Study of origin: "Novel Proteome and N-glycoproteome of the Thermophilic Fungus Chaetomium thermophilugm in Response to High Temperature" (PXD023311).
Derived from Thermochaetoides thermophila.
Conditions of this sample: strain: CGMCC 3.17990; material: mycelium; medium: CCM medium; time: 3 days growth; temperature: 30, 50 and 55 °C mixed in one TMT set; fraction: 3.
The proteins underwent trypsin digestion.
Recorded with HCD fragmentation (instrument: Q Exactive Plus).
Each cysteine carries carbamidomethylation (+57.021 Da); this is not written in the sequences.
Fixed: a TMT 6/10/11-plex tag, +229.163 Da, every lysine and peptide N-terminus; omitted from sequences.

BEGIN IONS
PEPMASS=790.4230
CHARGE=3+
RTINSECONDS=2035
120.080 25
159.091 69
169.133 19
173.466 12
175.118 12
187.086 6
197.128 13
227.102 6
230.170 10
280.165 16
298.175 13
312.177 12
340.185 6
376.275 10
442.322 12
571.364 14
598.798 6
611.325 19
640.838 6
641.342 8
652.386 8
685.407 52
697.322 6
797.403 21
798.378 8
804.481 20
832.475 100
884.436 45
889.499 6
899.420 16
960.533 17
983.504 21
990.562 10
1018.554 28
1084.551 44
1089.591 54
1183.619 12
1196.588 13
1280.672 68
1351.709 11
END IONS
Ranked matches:
#1 LVENFWAPVTVSWGLEHR | 0.99
Modifications: only the fixed ones
Calculated mass: 2368.2531 Da
Precursor error: -2.5 ppm
Share of listed intensity explained: 86%
Backbone bonds with an ion: 14 of 17
Source protein: Glutamine synthetase (CTHT_0010780, G0S0P7)
Species: Chaetomium thermophilum
Residues whose order the peaks leave open: L1-V2, G14-E16
Peak assignments:
- 175.12: y1
- 312.18: y2
- 611.33: y5
- 797.40: y6
- 884.44: y7
- 983.50: y8
- 1084.55: y9
- 1183.62: y10
- 1280.67: y11
- 640.84: y11++
- 1351.71: y12
- 442.32: b2
- 571.36: b3
- 685.41: b4
- 832.48: b5
- 1018.55: b6
- 1089.59: b7
- 804.48: a5
- 990.56: a6
- 169.13: PV-CO internal
- 197.13: PV internal
- 280.17: PVT-H2O internal
- 298.18: PVT internal
- 120.08: Imm-F
- 159.09: Imm-W
- 230.17: cleaved tag
- 641.34: y11++ 13C